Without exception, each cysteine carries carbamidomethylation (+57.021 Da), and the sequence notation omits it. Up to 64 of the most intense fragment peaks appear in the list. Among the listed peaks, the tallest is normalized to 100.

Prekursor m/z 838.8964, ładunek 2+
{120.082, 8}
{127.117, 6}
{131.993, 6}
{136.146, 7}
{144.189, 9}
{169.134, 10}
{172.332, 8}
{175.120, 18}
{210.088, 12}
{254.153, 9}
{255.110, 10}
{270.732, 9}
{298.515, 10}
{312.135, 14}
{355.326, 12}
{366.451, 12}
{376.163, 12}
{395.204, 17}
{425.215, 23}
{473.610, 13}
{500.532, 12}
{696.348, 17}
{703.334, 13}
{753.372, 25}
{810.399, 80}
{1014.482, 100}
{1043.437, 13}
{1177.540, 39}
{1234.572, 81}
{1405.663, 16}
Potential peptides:
* GAGSGIGYGFGGPGFGYR (0.90)
Mods: none | Molecular formula: C77H105N21O22 | Calculated mass: 1675.7743 Da | Precursor error: +2.4 ppm | Explained intensity: 70% | Taxon: Homo sapiens
Explained peaks: y1 = 175.120; y3 = 395.204; y6 = 696.348; y7 = 753.372; y8 = 810.399; y10 = 1014.482; y11 = 1177.540; y12 = 1234.572; b4-H2O = 255.110; b5-H2O = 312.135; b6-H2O = 425.215; F immonium = 120.082

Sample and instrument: The sample comes from Homo sapiens. Fragmentation used: HCD.